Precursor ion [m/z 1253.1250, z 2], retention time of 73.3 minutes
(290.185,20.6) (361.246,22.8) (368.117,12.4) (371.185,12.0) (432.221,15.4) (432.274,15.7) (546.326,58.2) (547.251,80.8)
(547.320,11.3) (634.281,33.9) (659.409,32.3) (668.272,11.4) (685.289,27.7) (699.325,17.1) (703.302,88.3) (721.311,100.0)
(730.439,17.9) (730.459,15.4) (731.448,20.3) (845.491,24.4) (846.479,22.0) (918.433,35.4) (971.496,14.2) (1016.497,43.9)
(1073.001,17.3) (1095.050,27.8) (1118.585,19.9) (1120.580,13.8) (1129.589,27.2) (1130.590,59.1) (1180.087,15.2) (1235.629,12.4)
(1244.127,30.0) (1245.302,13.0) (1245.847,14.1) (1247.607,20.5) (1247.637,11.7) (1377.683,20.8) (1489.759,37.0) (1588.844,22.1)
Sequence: (+57.02)-LFNDSSPVVLEESWDALNAITK
Confidence in the match: favoured
Could also be: n/a
Measured neutral mass: 2504.235 Da
Annotated peaks: 721.311 = b6; 703.302 = b6-H2O; 547.251 = b4; 546.326 = y5; 1016.497 = b9; 1489.759 = y13; 634.281 = b5; 659.409 = y6; 1244.127 = p-H2O^2; 1129.589 = b10; 361.246 = y3; 1588.844 = y14; 290.185 = a2; 1118.585 = y10; 730.439 = y7; 432.274 = y4; 432.221 = b3; 971.496 = y18-NH3^2; 1247.637 = y11

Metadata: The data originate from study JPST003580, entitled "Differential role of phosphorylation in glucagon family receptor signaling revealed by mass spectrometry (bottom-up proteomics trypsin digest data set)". The sample was prepared from Homo sapiens. The sample: strain: FreeStyle 293-F; material: cells; treatment: biotinylated GCGR agonist; dose: 1 µM; time: 10 min. Peptides were produced with trypsin as the protease.